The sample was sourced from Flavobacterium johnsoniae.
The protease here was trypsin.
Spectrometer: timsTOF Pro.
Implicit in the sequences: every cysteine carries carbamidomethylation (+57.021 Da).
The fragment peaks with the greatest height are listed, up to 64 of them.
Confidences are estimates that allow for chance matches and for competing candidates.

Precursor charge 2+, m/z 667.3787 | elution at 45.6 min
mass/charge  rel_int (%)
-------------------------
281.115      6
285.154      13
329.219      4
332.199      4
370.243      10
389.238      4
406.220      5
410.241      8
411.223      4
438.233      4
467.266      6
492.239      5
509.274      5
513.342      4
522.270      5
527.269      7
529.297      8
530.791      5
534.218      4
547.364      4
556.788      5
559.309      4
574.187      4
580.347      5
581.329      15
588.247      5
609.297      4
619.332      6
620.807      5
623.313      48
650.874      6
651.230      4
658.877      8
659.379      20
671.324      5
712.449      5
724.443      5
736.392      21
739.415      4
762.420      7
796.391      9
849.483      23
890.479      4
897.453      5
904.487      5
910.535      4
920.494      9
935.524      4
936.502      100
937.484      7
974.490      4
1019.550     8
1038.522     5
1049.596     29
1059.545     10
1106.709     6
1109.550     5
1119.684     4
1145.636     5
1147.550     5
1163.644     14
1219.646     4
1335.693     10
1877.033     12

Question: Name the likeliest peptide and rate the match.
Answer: GINISLLNTNFK
Chance of being right: 99%
Alternatives: none

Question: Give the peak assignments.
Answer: {"509.274": "y4+", "623.313": "y5+ +N", "736.392": "y6+ +L", "849.483": "y7+ +L", "936.502": "y8+ +S", "1049.596": "y9+ +I", "1163.644": "y10+ +N", "285.154": "b3+ +GIN", "492.239": "y4-NH3+", "1145.636": "y10-H2O+", "467.266": "b5-H2O+", "580.347": "b6-H2O+", "581.329": "b6-NH3+", "658.877": "precursor-NH3++"}

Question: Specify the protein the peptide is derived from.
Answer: TonB-dependent receptor, plug (Fjoh_0928, A5FLE9), residues 34 to 45.

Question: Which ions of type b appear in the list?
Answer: b3.

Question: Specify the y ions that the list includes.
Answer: y4, y5, y6, y7, y8, y9 and y10.

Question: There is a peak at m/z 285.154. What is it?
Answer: That's b3+ at m/z 285.154, in other words the first 3 residues (GIN), charge 1+.